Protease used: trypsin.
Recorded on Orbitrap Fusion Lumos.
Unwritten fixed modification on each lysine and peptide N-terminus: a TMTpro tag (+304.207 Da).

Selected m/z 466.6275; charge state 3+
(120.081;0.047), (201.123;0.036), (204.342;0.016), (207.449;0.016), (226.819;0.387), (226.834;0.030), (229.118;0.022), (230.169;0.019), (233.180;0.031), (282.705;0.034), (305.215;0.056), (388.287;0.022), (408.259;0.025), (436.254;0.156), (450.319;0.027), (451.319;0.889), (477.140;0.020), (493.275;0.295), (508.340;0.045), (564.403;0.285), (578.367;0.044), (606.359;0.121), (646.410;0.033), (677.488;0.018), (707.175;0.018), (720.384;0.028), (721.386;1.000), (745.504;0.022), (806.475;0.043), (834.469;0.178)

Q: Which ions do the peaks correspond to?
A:
451.319  y1
564.403  y2
282.705  y2^2
677.488  y3
436.254  b1
493.275  b2
606.359  b3
721.386  b4
834.469  b5
408.259  a1
578.367  a3
806.475  a5
201.123  internal ID-CO
229.118  internal ID
305.215  cleaved tag

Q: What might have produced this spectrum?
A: MGIDLIK (98%)

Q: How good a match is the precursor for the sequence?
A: The computed m/z is 466.6276; the error is therefore -0.2 ppm.

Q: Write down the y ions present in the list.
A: y1, y2 and y3.